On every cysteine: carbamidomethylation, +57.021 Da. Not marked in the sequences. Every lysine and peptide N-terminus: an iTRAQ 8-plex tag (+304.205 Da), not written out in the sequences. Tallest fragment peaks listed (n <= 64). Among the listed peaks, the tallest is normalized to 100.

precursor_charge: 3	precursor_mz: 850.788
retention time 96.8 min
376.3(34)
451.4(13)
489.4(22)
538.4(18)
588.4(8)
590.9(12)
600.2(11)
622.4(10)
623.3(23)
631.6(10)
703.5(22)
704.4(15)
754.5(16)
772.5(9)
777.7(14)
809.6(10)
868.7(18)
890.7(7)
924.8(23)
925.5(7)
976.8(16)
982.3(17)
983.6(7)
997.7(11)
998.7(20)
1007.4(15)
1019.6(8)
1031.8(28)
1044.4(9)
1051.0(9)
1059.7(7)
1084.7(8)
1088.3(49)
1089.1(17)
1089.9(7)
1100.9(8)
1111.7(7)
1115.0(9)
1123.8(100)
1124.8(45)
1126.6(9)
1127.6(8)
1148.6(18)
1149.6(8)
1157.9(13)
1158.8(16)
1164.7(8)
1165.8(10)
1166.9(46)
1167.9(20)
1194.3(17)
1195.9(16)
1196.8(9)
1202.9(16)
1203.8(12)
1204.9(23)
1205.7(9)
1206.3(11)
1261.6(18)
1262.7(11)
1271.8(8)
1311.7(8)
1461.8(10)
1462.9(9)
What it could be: {"AIVDCIISIIEENSESK + a sodium ion in place of a proton (+21.982 Da) (site open)": "fairly confident, 90%"}
Protein match: Coatomer subunit gamma-1 (Copg1, Q4AEF8) | Measured neutral mass: 2549.342 Da
Explained peaks:
- y1, 451.4
- y2, 538.4
- y4, 754.5
- y6, 997.7
- y7, 1148.6
- y8, 1261.6
- y8^2+, 631.6
- y10, 1461.8
- y13^2+, 924.8
- y14^2+, 982.3
- y15^2+, 1031.8
- y16^2+, 1088.3
- b1, 376.3
- b2, 489.4
- b3, 588.4
- b4, 703.5
- b11^2+, 777.7
- b15^2+, 1007.4
- y8-18^2+, 622.4
- b9-18, 1271.8
- y7 13C, 1149.6
- y8 13C, 1262.7
- y10 13C, 1462.9

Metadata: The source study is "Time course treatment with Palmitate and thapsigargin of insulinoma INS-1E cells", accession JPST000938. The origin of the sample is Rattus rattus. Proteins were subjected to digestion with trypsin. Run on LTQ Orbitrap Velos, fragmented with CID. Fragment tolerance: 0.5 m/z.